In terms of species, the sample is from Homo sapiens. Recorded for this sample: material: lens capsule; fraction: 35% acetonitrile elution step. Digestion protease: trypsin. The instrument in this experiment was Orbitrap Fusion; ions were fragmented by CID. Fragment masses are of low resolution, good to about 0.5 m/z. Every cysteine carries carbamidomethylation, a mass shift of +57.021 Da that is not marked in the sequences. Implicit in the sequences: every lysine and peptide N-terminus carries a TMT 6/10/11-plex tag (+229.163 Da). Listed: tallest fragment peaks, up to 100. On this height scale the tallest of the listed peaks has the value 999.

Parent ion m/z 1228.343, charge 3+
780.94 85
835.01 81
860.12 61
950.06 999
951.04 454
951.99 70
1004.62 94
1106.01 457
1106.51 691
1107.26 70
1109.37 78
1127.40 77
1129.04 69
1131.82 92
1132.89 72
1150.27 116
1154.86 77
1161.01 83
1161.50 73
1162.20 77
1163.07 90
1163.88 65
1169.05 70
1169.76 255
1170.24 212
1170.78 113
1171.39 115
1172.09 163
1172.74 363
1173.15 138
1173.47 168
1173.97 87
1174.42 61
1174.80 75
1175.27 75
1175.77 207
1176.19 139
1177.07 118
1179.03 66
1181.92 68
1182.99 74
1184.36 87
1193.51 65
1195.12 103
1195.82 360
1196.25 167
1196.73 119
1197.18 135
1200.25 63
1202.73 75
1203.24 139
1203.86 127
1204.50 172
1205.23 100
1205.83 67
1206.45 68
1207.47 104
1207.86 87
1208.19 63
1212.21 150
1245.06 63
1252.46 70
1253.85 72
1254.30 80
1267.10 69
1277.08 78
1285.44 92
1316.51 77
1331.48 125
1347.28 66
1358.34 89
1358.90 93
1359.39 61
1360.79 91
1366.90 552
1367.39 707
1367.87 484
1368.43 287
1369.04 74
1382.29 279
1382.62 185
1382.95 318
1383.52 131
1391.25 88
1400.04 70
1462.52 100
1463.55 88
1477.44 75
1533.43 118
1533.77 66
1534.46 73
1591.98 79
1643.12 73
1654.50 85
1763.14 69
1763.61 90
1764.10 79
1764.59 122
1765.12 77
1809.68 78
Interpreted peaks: 1175.27 is y(16)++, 1203.86 is y(17)++, 1254.30 is y(18)++, 1367.39 is y(20)++, 1533.43 is b(24)++, 1591.98 is y(24)++, 1654.50 is b(26)++
Best match: AVTGYNDPETGNIISLFQAMNKELIEK (confident)
Modifications: only the fixed ones
Explained intensity: 9%
Bonds covered: 7 of 26
Source protein: Desmoplakin (DSP, P15924)
Position in protein: 2335-2361
Protein's organism: Homo sapiens
Precursor neutral mass: 3682.007 Da